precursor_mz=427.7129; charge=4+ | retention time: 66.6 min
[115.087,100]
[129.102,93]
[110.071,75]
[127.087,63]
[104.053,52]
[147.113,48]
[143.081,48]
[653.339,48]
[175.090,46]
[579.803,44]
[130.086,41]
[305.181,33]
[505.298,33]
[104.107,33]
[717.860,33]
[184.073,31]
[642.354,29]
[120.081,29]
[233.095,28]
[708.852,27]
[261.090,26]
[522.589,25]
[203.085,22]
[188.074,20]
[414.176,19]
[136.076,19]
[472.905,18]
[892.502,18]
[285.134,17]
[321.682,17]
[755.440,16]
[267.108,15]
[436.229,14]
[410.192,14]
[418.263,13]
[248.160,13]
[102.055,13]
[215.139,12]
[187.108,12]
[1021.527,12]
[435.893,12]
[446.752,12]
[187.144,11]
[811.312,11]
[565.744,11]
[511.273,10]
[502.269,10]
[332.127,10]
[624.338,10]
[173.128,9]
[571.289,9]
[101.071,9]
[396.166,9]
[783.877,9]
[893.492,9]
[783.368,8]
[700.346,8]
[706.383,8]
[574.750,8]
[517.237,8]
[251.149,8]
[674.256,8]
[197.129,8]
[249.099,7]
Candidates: {"AAMEFHEHLHSIGTK": "99%"}
Modified residues: none | Chemical formula: C75H114N22O22S | Share of listed intensity explained: 75% | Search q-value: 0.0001 | From protein: Inactive phospholipase C-like protein 2 (PLCL2, Q9UPR0) | Location: 1031-1045 | Species: Homo sapiens | Neutral mass: 1706.822 Da
Labelled peaks:
[115.087,100] a2
[129.102,93] y1-H2O
[110.071,75] immonium H
[127.087,63] ?
[104.053,52] immonium M
[147.113,48] y1
[143.081,48] b2
[653.339,48] y11 2+
[175.090,46] int(AM-CO)
[579.803,44] y10 2+
[130.086,41] y1-NH3
[305.181,33] y3
[505.298,33] y5
[104.107,33] ?
[717.860,33] y12 2+
[184.073,31] ?
[642.354,29] y6
[120.081,29] immonium F
[233.095,28] int(ME-CO)
[708.852,27] y12-H2O 2+
[261.090,26] int(ME)
[522.589,25] y13 3+
[203.085,22] int(AM)
[188.074,20] ?
[414.176,19] int(EFH)
[136.076,19] ?
[472.905,18] ?
[892.502,18] y8
[285.134,17] int(FH)
[321.682,17] y6 2+
[755.440,16] y7
[267.108,15] int(HE)
[436.229,14] y11 3+ M+1
[410.192,14] ?
[418.263,13] y4
[248.160,13] y2
[102.055,13] immonium E
[215.139,12] ?
[187.108,12] ?
[1021.527,12] ?
[435.893,12] y11 3+
[446.752,12] y8 2+
[187.144,11] ?
[811.312,11] ?
[565.744,11] ?
[511.273,10] y9 2+
[502.269,10] y9-H2O 2+
[332.127,10] int(AME)
[624.338,10] ?
[173.128,9] ?
[571.289,9] y10-NH3 2+
[101.071,9] ?
[396.166,9] int(EFH-H2O)
[783.877,9] ?
[893.492,9] ?
[783.368,8] ?
[700.346,8] ?
[706.383,8] ?
[574.750,8] ?
[517.237,8] ?
[251.149,8] int(HL)
[674.256,8] ?
[197.129,8] ?
[249.099,7] int(HE-H2O)

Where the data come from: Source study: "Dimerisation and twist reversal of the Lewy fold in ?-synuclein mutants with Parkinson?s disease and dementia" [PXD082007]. The origin of the sample is Homo sapiens. The sample: material: brain; extract: sarkosyl-insoluble fraction; method: label-free LC-MS/MS, Q Exactive Plus. Proteolytic enzyme: trypsin. Fragmentation: HCD.